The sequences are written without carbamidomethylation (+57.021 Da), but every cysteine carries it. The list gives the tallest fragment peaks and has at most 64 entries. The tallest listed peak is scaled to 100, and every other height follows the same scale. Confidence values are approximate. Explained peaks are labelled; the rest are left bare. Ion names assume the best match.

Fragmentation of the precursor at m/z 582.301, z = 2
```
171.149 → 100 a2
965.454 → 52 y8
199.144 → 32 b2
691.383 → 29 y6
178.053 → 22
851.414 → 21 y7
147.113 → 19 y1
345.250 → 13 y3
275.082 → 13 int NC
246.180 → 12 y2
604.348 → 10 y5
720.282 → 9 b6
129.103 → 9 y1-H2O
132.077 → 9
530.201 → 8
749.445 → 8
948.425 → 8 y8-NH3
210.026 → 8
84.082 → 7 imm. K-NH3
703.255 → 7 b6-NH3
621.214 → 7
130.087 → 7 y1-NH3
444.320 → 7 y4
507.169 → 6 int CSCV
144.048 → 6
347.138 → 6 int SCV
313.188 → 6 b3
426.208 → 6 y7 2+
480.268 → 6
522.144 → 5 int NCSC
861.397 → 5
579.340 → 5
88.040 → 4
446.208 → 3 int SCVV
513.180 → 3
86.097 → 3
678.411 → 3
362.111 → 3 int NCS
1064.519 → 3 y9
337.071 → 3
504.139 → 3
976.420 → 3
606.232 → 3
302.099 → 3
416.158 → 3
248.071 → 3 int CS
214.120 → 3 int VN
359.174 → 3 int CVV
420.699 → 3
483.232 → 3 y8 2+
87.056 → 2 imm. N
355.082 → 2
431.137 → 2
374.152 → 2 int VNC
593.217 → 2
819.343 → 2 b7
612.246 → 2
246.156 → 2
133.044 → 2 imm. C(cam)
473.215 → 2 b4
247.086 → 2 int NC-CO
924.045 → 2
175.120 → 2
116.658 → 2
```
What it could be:
#1 VVNCSCVVVK (99%)
Elemental formula: C48H86N14O15S2 | Calculated monoisotopic mass: 1162.5839 Da | Bonds covered: 9 of 9 | Species: Verticillium dahliae | Measured neutral mass: 1162.587 Da

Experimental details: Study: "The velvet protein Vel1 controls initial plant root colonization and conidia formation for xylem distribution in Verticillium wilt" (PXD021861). The material is from Verticillium dahliae JR2. Recorded for this sample: strain: JR2; material: vegetative mycelium; medium: potato dextrose medium; time: 72 h growth; extract: GFP-Trap affinity pull-down eluate. Proteins were proteolysed with trypsin. Recorded with HCD fragmentation (instrument: Q Exactive HF).